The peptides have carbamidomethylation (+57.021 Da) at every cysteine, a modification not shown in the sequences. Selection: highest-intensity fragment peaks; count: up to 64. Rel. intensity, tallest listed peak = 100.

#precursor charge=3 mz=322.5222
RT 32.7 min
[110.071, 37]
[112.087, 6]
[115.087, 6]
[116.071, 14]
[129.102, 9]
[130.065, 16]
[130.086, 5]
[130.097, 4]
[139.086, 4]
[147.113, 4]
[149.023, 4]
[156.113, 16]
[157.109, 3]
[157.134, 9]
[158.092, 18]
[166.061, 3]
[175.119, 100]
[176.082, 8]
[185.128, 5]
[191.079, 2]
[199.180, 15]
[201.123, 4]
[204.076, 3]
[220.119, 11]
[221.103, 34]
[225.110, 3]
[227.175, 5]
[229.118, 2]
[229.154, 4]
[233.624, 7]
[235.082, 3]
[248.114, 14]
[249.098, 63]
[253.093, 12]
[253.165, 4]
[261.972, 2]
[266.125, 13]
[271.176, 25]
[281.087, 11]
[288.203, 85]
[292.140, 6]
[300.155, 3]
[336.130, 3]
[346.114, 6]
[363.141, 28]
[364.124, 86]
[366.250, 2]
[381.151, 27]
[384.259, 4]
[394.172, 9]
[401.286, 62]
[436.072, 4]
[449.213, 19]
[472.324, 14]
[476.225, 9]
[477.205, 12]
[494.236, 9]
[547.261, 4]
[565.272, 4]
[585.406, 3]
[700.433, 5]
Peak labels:
y1 +R: 175.119
y2 +L: 288.203
y3 +L: 401.286
y4 +A: 472.324
y5 +L: 585.406
y6 +D: 700.433
b2 +QH: 266.125
b3 +D: 381.151
b3++: 191.079
b4 +L: 494.236
b5 +A: 565.272
y1-H2O: 157.109
y1-NH3: 158.092
y2-NH3: 271.176
y3-NH3: 384.259
b2-H2O: 248.114
b2-NH3: 249.098
b3-H2O: 363.141
b3-NH3: 364.124
b4-H2O: 476.225
b4-NH3: 477.205
b5-H2O: 547.261
int. LA-CO: 157.134
int. LA: 185.128
int. LL-CO: 199.180
int. DL-CO: 201.123
int. LL: 227.175
int. DL: 229.118
int. HD: 253.093
int. DLA: 300.155
imm(H): 110.071
imm(R-NH3): 112.087
Candidates, best first:
  QHDLALLR - almost certain, 99%
PTMs: none | Formula: C42H72N14O12 | Monoisotopic mass: 964.5454 Da | Intensity explained: 75% | Backbone bonds with an ion: 6 of 7 | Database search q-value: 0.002 | Species: Mus musculus | Cleavage: one end was not made by the enzyme | Residues the ladder does not order: Q1-H2

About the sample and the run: Taxonomy: Mus musculus. Conditions of this sample: strain: CD1; material: plasma; extract: heparin-bound fraction; health: normal pancreas. Peptides were produced with trypsin as the protease. Instrument of acquisition: Q Exactive.